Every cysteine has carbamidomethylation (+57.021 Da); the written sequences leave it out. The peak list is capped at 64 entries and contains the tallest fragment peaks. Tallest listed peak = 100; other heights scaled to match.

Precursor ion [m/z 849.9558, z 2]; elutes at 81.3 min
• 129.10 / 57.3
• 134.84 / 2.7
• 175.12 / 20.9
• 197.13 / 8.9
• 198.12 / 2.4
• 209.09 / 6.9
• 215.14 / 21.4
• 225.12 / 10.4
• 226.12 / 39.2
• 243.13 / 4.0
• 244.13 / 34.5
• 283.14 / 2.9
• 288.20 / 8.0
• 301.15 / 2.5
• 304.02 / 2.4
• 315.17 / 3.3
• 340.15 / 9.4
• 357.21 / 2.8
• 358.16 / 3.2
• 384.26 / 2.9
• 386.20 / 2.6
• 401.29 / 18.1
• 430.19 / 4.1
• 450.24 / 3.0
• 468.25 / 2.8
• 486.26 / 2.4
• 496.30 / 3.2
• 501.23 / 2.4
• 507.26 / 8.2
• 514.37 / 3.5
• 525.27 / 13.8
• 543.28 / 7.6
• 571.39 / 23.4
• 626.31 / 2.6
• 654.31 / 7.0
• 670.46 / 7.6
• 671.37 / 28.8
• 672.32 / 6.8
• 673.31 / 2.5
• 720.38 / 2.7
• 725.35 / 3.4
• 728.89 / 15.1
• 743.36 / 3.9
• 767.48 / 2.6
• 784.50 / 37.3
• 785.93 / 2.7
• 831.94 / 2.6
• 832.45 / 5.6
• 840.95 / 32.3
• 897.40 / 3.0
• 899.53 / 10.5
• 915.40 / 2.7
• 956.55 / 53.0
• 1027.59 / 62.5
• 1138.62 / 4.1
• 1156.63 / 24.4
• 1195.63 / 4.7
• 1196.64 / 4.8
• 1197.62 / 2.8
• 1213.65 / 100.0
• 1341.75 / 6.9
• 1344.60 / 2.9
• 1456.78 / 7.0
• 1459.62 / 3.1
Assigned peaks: y_1 at 175.12 | y_2 at 288.20 | y_3 at 401.29 | y_4 at 514.37 | y_5 at 571.39 | y_6 at 670.46 | y_7 at 784.50 | y_8 at 899.53 | y_9 at 956.55 | y_10 at 1027.59 | y_11 at 1156.63 | y_12 at 1213.65 | y_13 at 1341.75 | y_13^2 at 671.37 | y_14 at 1456.78 | y_14^2 at 728.89 | b_2 at 243.13 | b_3 at 358.16 | b_4 at 486.26 | b_5 at 543.28 | b_6 at 672.32 | b_7 at 743.36 | b_9 at 915.40 | y_3-17 at 384.26 | y_7-17 at 767.48 | y_11-18 at 1138.62 | y_14-17^2 at 720.38 | b_2-18 at 225.12 | b_3-18 at 340.15 | b_4-18 at 468.25 | b_5-18 at 525.27 | b_6-18 at 654.31 | b_7-18 at 725.35 | b_9-18 at 897.40 | a_2 at 215.14 | precursor-18^2 at 840.95 | internal DK at 244.13 | internal DKG at 301.15 | internal KGE at 315.17 | internal LDK at 357.21 | internal KGEA at 386.20 | internal DKGE at 430.19
Best hit: ELDKGEAGDNVGILLR (confidence 0.99)
Modifications: none | Mass error: +1.3 ppm | Matched intensity: 78% | Cleavages seen: 14 of 15 | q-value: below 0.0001 | Protein: Elongation factor Tu (tuf, A0AAI8QHM7) | Residues whose order the peaks leave open: E1-L2

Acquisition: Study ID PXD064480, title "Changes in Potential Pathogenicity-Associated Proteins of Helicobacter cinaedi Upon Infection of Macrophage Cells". Source organism: Helicobacter cinaedi CCUG 18818 = ATCC BAA-847. Experimental condition: strain: ATCC BAA-847. Digestion: trypsin. The experiment used Q Exactive HF as its mass spectrometer.